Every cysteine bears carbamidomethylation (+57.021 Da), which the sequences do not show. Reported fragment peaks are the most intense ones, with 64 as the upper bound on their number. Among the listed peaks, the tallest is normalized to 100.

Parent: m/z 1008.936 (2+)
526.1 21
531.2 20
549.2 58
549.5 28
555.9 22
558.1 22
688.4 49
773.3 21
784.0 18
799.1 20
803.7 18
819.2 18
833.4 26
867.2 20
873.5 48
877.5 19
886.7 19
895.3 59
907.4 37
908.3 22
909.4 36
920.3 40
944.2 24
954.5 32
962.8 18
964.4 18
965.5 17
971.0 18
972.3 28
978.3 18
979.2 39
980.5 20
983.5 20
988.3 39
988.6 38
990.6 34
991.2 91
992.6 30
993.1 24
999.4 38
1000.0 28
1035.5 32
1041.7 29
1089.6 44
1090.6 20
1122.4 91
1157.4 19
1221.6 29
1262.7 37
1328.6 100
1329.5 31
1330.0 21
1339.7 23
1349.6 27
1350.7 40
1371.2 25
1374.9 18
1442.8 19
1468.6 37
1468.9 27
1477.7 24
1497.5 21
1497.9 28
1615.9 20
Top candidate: VSAFDFEVSDSGESYSYK
Probability correct: 90%
Molecular formula: C90H125N19O34 | Calculated mass: 2015.8636 Da | Intensity explained: 20% | Cleavages seen: 7 of 17 | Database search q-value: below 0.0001 | From protein: Uncharacterized protein (AB1Y20_011128, A0AB34IKY5) | Protein's organism: Prymnesium parvum | Residues the ladder does not order: V1-D5, G12-K18
Assigned peaks:
526.1 21 ?
531.2 20 ?
549.2 58 ?
549.5 28 ?
555.9 22 ?
558.1 22 ?
688.4 49 ?
773.3 21 ?
784.0 18 ?
799.1 20 ?
803.7 18 ?
819.2 18 ?
833.4 26 y7
867.2 20 ?
873.5 48 ?
877.5 19 b8-18
886.7 19 ?
895.3 59 b8
907.4 37 ?
908.3 22 ?
909.4 36 ?
920.3 40 y8
944.2 24 ?
954.5 32 ?
962.8 18 ?
964.4 18 b9-18
965.5 17 ?
971.0 18 ?
972.3 28 ?
978.3 18 ?
979.2 39 ?
980.5 20 ?
983.5 20 ?
988.3 39 ?
988.6 38 ?
990.6 34 ?
991.2 91 ?
992.6 30 ?
993.1 24 ?
999.4 38 ?
1000.0 28 precursor-18^2+
1035.5 32 y9
1041.7 29 ?
1089.6 44 ?
1090.6 20 ?
1122.4 91 y10
1157.4 19 ?
1221.6 29 y11
1262.7 37 ?
1328.6 100 ?
1329.5 31 ?
1330.0 21 ?
1339.7 23 ?
1349.6 27 ?
1350.7 40 y12
1371.2 25 ?
1374.9 18 ?
1442.8 19 ?
1468.6 37 ?
1468.9 27 ?
1477.7 24 ?
1497.5 21 y13
1497.9 28 ?
1615.9 20 ?

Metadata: Sampled organism(s): Prymnesium parvum. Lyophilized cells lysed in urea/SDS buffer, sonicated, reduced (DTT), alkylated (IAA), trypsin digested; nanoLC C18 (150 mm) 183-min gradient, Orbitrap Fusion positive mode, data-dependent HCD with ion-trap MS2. Sample details: strain: 12B1; material: lyophilized cell pellet; extract: tryptic peptides (urea/SDS lysate). The digest was prepared with trypsin. Acquisition details: instrument Orbitrap Fusion, fragmentation CID. The fragment scans are low resolution (about ±0.5 m/z).